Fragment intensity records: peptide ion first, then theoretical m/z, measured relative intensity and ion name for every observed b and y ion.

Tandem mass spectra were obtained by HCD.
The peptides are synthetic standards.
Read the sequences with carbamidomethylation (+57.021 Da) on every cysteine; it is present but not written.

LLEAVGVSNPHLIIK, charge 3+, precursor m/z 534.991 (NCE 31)
147.113,23 [y1]
227.175,77 [b2]
260.197,23 [y2]
312.216,2 [y5^2]
356.218,16 [b3]
360.742,12 [y6^2]
373.281,13 [y3]
417.763,2 [y7^2]
427.255,14 [b4]
461.279,39 [y8^2]
486.365,12 [y4]
510.814,16 [y9^2]
539.324,76 [y10^2]
588.859,52 [y11^2]
623.424,12 [y5]
624.377,26 [y12^2]
688.898,35 [y13^2]
720.477,77 [y6]
745.440,13 [y14^2]
834.520,22 [y7]
921.552,100 [y8]
1020.620,16 [y9]
1077.641,70 [y10]
1117.600,8 [b11]
1176.710,8 [y11]
1230.684,3 [b12]
1247.747,2 [y12]

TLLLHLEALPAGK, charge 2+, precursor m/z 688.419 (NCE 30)
147.113,10 [y1]
204.134,29 [y2]
215.139,52 [b2]
275.171,10 [y3]
328.223,53 [b3]
372.224,100 [y4]
441.307,7 [b4]
468.269,52 [y9^2]
485.308,10 [y5]
524.811,25 [y10^2]
556.345,13 [y6]
578.366,25 [b5]
581.353,38 [y11^2]
637.895,6 [y12^2]
685.388,32 [y7]
691.450,20 [b6]
798.472,47 [y8]
820.493,15 [b7]
891.530,37 [b8]
935.531,60 [y9]
1004.614,40 [b9]
1048.615,22 [y10]
1101.667,1 [b10]
1161.699,10 [y11]
1172.704,5 [b11]
1229.725,3 [b12]

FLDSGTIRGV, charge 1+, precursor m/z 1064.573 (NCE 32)
261.160,2 [b2]
331.209,4 [y3]
376.187,4 [b3]
602.362,3 [y6]
621.288,5 [b6]
689.394,100 [y7]
804.421,3 [y8]
890.473,11 [b8]
947.495,3 [b9]

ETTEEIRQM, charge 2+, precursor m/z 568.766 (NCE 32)
150.058,10 [y1]
231.098,34 [b2]
278.117,14 [y2]
434.218,59 [y3]
547.302,81 [y4]
676.345,100 [y5]
805.387,74 [y6]
859.416,5 [b7]
906.435,91 [y7]
1007.483,7 [y8]

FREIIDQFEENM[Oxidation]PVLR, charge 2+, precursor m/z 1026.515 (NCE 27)
175.119,14 [y1]
304.177,4 [b2]
433.219,6 [b3]
484.324,9 [y4]
659.388,4 [b5]
745.403,7 [y6]
774.414,100 [b6]
784.856,3 [b12^2]
874.445,5 [y7]
902.473,4 [b7]
1003.488,6 [y8]
1178.584,8 [b9]
1278.615,47 [y10]
1307.627,9 [b10]
1393.642,8 [y11]
1421.670,4 [b11]
1568.705,6 [b12]
1748.852,4 [y14]
1877.910,5 [b15]

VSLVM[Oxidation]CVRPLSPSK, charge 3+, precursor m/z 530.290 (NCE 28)
147.113,4 [y1]
187.108,22 [b2]
234.145,1 [y2]
300.192,6 [b3]
314.687,1 [y6^2]
331.198,10 [y3]
392.737,3 [y7^2]
399.260,1 [b4]
418.230,3 [y4]
442.272,1 [y8^2]
481.252,1 [b8^2]
522.287,6 [y9^2]
546.296,1 [b5]
595.805,51 [y10^2]
628.366,5 [y6]
629.836,1 [b11^2]
645.339,67 [y11^2]
701.881,70 [y12^2]
706.326,1 [b6]
721.878,1 [b13^2]
745.397,100 [y13^2]
784.468,2 [y7]
883.536,1 [y8]
961.496,1 [b8]
1043.567,2 [y9]
1190.602,1 [y10]
1289.670,1 [y11]

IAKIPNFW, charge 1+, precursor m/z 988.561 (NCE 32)
185.128,2 [b2]
205.097,7 [y1]
313.223,26 [b3]
352.166,34 [y2]
426.307,65 [b4]
466.208,5 [y3]
563.261,100 [y4]
676.345,10 [y5]
784.472,4 [b7]
804.440,6 [y6]

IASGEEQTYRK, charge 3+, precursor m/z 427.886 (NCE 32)
147.113,8 [y1]
185.128,30 [b2]
272.160,1 [b3]
284.166,1 [y4^2]
303.214,13 [y2]
348.195,3 [y5^2]
412.717,16 [y6^2]
458.225,2 [b5]
466.277,25 [y3]
477.238,13 [y7^2]
505.749,47 [y8^2]
549.265,100 [y9^2]
567.325,55 [y4]
584.783,57 [y10^2]
587.267,1 [b6]
695.383,56 [y5]
824.426,50 [y6]
953.469,11 [y7]
979.437,1 [b9]
1010.490,22 [y8]
1097.522,4 [y9]

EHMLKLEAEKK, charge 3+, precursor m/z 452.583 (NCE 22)
147.113,27 [y1]
267.109,29 [b2]
275.208,25 [y2]
302.669,2 [y5^2]
359.211,21 [y6^2]
376.710,5 [b6^2]
398.149,9 [b3]
423.258,13 [y7^2]
475.287,12 [y4]
479.800,20 [y8^2]
511.233,4 [b4]
541.271,18 [b9^2]
545.320,100 [y9^2]
604.330,21 [y5]
605.318,39 [b10^2]
639.328,4 [b5]
717.414,10 [y6]
845.509,3 [y7]
952.492,2 [b8]
1081.535,3 [b9]

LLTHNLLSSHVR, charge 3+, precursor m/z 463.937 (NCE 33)
175.119,42 [y1]
206.127,12 [y3^2]
227.175,16 [b2]
249.643,7 [y4^2]
274.187,14 [y2]
290.166,6 [b5^2]
293.159,10 [y5^2]
328.223,1 [b3]
346.708,2 [b6^2]
349.701,3 [y6^2]
403.250,1 [b7^2]
411.246,16 [y3]
463.264,6 [y8^2]
465.282,3 [b4]
498.278,27 [y4]
531.794,32 [y9^2]
579.325,26 [b5]
582.318,26 [y10^2]
585.310,100 [y5]
608.346,1 [b11^2]
638.860,9 [y11^2]
692.409,21 [b6]
698.394,36 [y6]
805.493,2 [b7]
811.478,19 [y7]
892.525,1 [b8]
925.521,38 [y8]
1062.580,1 [y9]

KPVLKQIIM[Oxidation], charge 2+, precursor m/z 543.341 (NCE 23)
166.053,77 [y1]
226.155,15 [b2]
279.137,31 [y2]
325.223,13 [b3]
392.221,5 [y3]
404.276,5 [b7^2]
438.307,18 [b4]
460.818,50 [b8^2]
479.294,100 [y8^2]
520.280,8 [y4]
566.402,9 [b5]
648.375,17 [y5]
694.461,5 [b6]
761.459,19 [y6]
807.545,23 [b7]
860.527,23 [y7]
920.629,42 [b8]
957.580,67 [y8]

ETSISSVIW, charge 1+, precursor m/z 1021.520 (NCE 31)
205.097,18 [y1]
318.130,22 [b3]
318.181,76 [y2]
431.214,32 [b4]
518.246,37 [b5]
605.278,20 [b6]
704.346,100 [b7]
791.430,14 [y7]
817.430,56 [b8]

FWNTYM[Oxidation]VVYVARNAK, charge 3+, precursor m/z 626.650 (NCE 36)
147.113,32 [y1]
334.155,31 [b2]
488.294,7 [y4]
559.331,24 [y5]
583.821,6 [y10^2]
658.399,38 [y6]
665.353,7 [y11^2]
821.463,100 [y7]
920.531,71 [y8]
1019.600,49 [y9]
1166.635,7 [y10]